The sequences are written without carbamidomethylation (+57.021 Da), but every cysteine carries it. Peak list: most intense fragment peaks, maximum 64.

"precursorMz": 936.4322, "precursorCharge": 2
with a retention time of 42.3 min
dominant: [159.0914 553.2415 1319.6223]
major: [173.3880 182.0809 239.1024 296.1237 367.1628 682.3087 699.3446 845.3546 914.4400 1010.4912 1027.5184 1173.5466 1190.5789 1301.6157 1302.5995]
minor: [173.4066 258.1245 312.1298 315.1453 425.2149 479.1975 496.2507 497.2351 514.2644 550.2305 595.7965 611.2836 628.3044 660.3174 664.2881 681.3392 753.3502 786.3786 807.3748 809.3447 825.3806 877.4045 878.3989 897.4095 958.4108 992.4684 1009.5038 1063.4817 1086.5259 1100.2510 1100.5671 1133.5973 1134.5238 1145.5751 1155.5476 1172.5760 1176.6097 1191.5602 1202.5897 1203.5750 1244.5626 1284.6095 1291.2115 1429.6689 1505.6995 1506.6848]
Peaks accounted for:
* 182.08 = y1 +Y
* 239.10 = y2 +G
* 296.12 = y3 +G
* 367.16 = y4 +A
* 553.24 = y5 +W
* 845.35 = y7 +YE
* 1244.56 = y12
* 514.26 = b6
* 628.30 = b7 +N
* 699.34 = b8 +A
* 786.38 = b9 +S
* 914.44 = b11 +GA
* 1027.52 = b12 +L
* 1190.58 = b13 +Y
* 1319.62 = b14 +E
* 1505.70 = b15 +W
* 312.13 = b4-H2O
* 425.21 = b5-H2O
* 496.25 = b6-H2O
* 497.24 = b6-NH3
* 611.28 = b7-NH3
* 681.34 = b8-H2O
* 682.31 = b8-NH3
* 825.38 = b10-H2O
* 897.41 = b11-NH3
* 1009.50 = b12-H2O
* 1010.49 = b12-NH3
* 1172.58 = b13-H2O
* 1173.55 = b13-NH3
* 1301.62 = b14-H2O
* 1302.60 = b14-NH3
* 258.12 = internal-WA
* 315.15 = internal-WAG
* 550.23 = internal-YEWA
* 159.09 = Imm-W
Best match: ANGSIANASGALYEWAGGY (99%)
Precursor error: +0.7 ppm
Share of listed intensity explained: 72%
Bond coverage: 12 of 18
Source protein: Uncharacterized protein (FEAC_09450, A0A0D8FVC6)
Protein's organism: Ferrimicrobium acidiphilum
Observed mass: 1870.850 Da

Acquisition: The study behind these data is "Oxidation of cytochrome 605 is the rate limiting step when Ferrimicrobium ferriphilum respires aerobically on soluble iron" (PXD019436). Organism of origin: Ferrimicrobium acidiphilum DSM 19497. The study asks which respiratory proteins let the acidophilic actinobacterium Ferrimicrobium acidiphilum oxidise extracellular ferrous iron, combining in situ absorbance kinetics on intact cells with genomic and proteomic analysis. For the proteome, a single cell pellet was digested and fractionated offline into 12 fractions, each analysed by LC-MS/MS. Experimental condition: run type: fraction series; strain: DSM 19497; material: cells; fraction: basic reverse phase fraction 11. The digestion used trypsin. The peptide ions were fragmented by HCD; the mass spectrometer was Orbitrap Fusion.